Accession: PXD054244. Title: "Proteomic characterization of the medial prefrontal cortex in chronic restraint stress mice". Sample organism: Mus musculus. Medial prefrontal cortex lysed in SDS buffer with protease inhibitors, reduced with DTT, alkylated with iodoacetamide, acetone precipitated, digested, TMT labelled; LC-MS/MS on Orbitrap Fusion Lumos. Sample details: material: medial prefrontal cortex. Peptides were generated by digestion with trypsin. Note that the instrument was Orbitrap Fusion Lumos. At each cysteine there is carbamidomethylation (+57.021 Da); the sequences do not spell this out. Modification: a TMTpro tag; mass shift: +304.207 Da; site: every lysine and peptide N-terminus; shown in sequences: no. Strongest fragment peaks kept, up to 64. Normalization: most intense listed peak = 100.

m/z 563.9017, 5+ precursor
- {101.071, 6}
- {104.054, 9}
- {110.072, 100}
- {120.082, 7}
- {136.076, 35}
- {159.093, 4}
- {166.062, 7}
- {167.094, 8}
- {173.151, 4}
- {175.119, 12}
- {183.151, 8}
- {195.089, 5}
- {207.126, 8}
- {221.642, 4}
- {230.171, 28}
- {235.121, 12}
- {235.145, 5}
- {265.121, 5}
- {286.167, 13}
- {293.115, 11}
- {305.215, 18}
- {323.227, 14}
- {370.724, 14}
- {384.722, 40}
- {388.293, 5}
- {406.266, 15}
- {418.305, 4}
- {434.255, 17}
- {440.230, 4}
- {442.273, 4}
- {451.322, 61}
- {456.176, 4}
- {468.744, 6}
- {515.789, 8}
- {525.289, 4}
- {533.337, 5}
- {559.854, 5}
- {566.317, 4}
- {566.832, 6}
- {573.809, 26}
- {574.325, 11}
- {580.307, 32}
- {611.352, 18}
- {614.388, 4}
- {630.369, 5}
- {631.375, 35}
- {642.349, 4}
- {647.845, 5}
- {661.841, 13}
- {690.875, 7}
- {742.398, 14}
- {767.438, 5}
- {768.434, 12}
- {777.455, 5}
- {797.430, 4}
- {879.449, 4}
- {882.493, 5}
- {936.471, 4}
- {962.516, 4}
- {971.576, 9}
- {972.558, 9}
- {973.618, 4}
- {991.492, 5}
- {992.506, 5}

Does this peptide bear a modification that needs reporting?
None.

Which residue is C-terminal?
K (lysine).

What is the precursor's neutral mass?
Take the m/z, subtract 1.00728, multiply what remains by 5, and you get 2814.472 Da.

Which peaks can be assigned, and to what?
  451.322 y1
  611.352 y2
  742.398 y3
  879.449 y4
  440.230 y4++
  936.471 y5
  468.744 y5++
  525.289 y6++
  573.809 y7++
  642.349 y8++
  690.875 y9++
  406.266 b1
  631.375 b4
  768.434 b5
  384.722 b5++
  434.255 b6++
  515.789 b7++
  580.307 b8++
  661.841 b9++
  167.094 GH-CO internal
  195.089 GH internal
  207.126 PH-CO internal
  235.121 PH internal
  265.121 YE-CO internal
  293.115 YE internal
  456.176 YEY internal
  104.054 imm(M)
  110.072 imm(H)
  136.076 imm(Y)
  305.215 tag ion

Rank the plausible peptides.
TPAGHVYEYIPHPLGHMCK
Assignment confidence: firm, 99%
Alternatives: none in contention

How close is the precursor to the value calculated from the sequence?
Against the calculated m/z of 563.8992, the error is +4.5 ppm.

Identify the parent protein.
SLIT and NTRK-like protein 5 (Slitrk5, Q810B7), residues 744 to 762.